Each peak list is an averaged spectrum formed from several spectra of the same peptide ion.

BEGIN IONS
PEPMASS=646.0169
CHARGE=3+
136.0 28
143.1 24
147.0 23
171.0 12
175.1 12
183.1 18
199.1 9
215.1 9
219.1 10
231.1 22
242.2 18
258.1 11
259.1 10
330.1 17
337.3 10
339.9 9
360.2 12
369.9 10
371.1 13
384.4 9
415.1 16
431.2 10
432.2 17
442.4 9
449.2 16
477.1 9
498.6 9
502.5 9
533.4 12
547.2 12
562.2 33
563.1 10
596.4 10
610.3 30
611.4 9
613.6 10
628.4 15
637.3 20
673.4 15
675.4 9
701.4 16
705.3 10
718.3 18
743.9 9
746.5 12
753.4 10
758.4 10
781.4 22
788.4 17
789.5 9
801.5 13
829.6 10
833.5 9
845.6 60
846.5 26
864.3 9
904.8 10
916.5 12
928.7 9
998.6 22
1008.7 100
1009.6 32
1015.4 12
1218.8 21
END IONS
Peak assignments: y1 +K at 147.0 | y4 +NGM at 449.2 | y5 +L at 562.2 | y6 +I at 675.4 | y7 +L at 788.4 | y8 +G at 845.6 | y9 +Y at 1008.7 | y11 +PI at 1218.8 | y11++ at 610.3 | b2 +GL at 171.0 | b3 +A at 242.2 | b6 +FAS at 547.2 | b8 +GN at 718.3 | b10 +PI at 928.7 | b16++ at 801.5 | y4-H2O at 431.2 | b4-H2O at 371.1 | b5-H2O at 442.4 | b8-NH3 at 701.4 | a2 at 143.1 | y4-NH3 or a5 at 432.2 | Imm-Y at 136.0 | y5 M+1 at 563.1 | y7 M+1 at 789.5 | y8 M+1 at 846.5 | y9 M+1 at 1009.6
Call: GLAFASGNPIYGLILNGMK (99%)
Mods: none | Formula: C89H142N22O24S | Calculated mass: 1935.0288 Da | Intensity explained: 56% | Species: Escherichia coli | Residues the ladder does not order: G1-L2, F4-S6, G7-N8, P9-I10, G17-M18

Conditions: Source species: Escherichia coli. Fragmentation used: HCD. Fragment masses are of low resolution, good to about 0.5 m/z.